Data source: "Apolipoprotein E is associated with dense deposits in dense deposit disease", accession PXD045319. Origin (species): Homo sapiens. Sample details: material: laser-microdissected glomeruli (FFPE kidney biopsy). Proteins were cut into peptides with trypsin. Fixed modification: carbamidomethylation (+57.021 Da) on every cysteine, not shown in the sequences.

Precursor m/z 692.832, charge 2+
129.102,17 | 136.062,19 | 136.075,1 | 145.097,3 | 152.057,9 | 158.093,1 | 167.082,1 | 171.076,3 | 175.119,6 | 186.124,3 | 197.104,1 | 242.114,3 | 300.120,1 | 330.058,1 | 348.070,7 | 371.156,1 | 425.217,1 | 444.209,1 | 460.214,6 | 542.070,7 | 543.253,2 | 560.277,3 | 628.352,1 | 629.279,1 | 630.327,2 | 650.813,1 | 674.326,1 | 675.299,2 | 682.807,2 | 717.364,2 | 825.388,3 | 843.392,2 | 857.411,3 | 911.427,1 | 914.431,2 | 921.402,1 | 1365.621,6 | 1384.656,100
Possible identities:
  GRQEAGPEPSGSGR: 0.90
Mods: none
Calculated mass: 1383.6491 Da
Share of listed intensity explained: 52%
Cleavages seen: 4 of 13
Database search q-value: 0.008
Source protein: Podocin (NPHS2, Q9NP85)
Protein positions: 37-50
Precursor neutral mass: 1383.649 Da
Order not shown by the fragments: G1-E4, G6-E8, P9-G13
Peak annotations:
mz,ion
158.093,y1-NH3+
175.119,y1+
197.104,b2-NH3+
543.253,y6-NH3+
560.277,y6+
825.388,b8+
843.392,y9+
914.431,y10+
1384.656,precursor+